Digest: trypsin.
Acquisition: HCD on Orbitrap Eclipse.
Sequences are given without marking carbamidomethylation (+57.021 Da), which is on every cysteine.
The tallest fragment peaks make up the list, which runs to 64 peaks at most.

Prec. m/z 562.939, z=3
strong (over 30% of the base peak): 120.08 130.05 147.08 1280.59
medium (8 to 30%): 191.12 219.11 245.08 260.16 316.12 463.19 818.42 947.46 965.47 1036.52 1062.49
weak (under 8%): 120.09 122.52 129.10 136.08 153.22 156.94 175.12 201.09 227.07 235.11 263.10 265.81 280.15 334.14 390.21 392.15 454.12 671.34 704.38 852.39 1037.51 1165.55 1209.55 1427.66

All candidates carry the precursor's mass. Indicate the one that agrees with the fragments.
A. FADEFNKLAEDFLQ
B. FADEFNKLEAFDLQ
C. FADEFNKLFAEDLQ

The answer is A. Matches among the b and y ions: 11 for A, 9 for B and 8 for C.

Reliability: very strong, 99%
Labelled peaks: imm F = 120.08 | y1-17 = 130.05 | y1 = 147.08 | a2 = 191.12 | int. AE = 201.09 | b2 = 219.11 | int. DE-18 = 227.07 | int. DF-28 = 235.11 | int. DE = 245.08 | y2 = 260.16 | int. DF = 263.10 | int. ADE = 316.12 | b3 = 334.14 | y3-17 = 390.21 | int. DEF = 392.15 | b4 = 463.19 | b7 = 852.39 | b8-18 = 947.46 | b8 = 965.47 | b9 = 1036.52 | b10 = 1165.55 | b11 = 1280.59 | b12 = 1427.66